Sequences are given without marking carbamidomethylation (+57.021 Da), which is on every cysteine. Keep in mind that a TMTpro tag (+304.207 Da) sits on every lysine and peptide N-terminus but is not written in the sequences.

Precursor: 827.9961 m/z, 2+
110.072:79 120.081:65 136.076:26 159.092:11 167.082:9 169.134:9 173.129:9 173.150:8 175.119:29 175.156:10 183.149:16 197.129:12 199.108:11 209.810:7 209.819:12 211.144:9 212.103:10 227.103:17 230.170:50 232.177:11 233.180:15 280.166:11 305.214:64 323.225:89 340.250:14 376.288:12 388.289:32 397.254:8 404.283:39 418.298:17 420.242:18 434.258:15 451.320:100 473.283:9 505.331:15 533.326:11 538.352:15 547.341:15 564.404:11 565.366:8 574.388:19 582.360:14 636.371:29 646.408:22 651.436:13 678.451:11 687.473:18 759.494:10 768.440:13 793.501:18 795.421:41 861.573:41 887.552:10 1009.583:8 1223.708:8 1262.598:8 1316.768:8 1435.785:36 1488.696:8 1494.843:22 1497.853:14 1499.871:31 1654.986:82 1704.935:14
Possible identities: {"ELVLQWMK": 0.99}
Chemical formula: C65[13C]14H129N13[15N]4O18S; Error: +0.2 ppm; Cleavages seen: 7 of 7; Species: Python bivittatus; Observed mass: 1653.978 Da
Peak labels:
- 159.092: Imm-W
- 305.214: intact tag
- 434.258: b_1
- 451.320: y_1
- 547.341: b_2
- 582.360: y_2
- 646.408: b_3
- 759.494: b_4
- 768.440: y_3
- 887.552: b_5
- 1009.583: y_5
- 1654.986: precursor

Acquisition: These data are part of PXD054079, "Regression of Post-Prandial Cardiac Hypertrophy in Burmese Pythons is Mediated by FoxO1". The sample under study is from Python bivittatus. The sample: material: heart ventricle tissue; mixed: pooled feeding timepoints (TMT multiplex). Cleavage enzyme: trypsin. For these measurements the instrument was Q Exactive HF-X. Fragment m/z values are singly charged equivalents where a charge could be assigned, and as recorded otherwise.